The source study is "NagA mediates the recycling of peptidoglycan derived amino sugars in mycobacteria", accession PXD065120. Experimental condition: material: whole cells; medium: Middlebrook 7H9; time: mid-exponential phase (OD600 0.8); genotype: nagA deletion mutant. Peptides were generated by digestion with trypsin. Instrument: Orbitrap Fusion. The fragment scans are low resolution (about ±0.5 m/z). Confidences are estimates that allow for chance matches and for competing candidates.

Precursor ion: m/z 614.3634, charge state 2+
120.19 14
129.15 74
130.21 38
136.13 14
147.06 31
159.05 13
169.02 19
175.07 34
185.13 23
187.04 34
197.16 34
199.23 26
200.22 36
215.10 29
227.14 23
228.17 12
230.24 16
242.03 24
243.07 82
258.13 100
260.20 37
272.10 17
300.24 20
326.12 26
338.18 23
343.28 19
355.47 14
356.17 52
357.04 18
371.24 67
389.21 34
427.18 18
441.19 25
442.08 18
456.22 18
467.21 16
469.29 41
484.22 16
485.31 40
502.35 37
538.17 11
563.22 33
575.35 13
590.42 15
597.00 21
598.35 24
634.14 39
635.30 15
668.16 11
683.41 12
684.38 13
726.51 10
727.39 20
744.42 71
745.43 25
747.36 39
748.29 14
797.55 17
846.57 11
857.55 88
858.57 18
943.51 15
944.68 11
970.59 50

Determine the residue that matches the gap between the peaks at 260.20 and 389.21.
A difference of 129.01 is observed; it matches glutamate (E), residue mass 129.04.

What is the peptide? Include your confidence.
AGELLEILELK
Confidence: almost certain, 99%
Other candidates: nothing close

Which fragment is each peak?
b3 (258.13); y7 (857.55); b2 or y1-H2O (129.15); y6 (744.42); b4 (371.24); y8 (970.59); y4 (502.35); y2 (260.20); y3 (389.21); y1 (147.06); y6 isotope (745.43); y5-NH3 (598.35); y6-NH3 (727.39); a4 (343.28); y7 isotope (858.57); b5 (484.22); b7 (726.51)

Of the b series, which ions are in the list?
b3, b4, b5 and b7.

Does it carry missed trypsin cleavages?
Zero.

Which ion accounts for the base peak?
m/z 258.13: b3, the first 3 residues (AGE), charge 1+.